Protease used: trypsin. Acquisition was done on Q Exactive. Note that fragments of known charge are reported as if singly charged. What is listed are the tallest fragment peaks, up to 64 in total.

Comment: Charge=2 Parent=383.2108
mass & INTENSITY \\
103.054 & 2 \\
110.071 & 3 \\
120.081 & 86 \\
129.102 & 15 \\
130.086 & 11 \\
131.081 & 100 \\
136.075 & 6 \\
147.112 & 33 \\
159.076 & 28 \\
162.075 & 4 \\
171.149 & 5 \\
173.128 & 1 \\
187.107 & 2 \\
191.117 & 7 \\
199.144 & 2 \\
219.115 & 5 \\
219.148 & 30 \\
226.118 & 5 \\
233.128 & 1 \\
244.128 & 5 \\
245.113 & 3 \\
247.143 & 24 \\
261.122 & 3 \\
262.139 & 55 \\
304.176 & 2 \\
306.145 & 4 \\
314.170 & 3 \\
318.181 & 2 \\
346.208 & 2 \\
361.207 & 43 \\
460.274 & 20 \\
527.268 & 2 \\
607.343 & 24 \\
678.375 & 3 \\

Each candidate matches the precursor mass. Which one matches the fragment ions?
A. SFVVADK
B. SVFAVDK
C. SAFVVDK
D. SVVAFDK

The answer is C.

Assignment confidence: 99%
Fragment matches: [(147.112, "y1"), (262.139, "y2"), (361.207, "y3"), (460.274, "y4"), (607.343, "y5"), (304.176, "y5 2+"), (678.375, "y6"), (159.076, "b2"), (306.145, "b3"), (129.102, "y1-H2O"), (130.086, "y1-NH3"), (244.128, "y2-H2O"), (245.113, "y2-NH3"), (131.081, "a2"), (171.149, "VV-CO internal"), (199.144, "VV internal"), (219.148, "FV-CO internal"), (247.143, "FV internal"), (314.170, "VVD internal"), (318.181, "AFV internal"), (120.081, "imm. F")]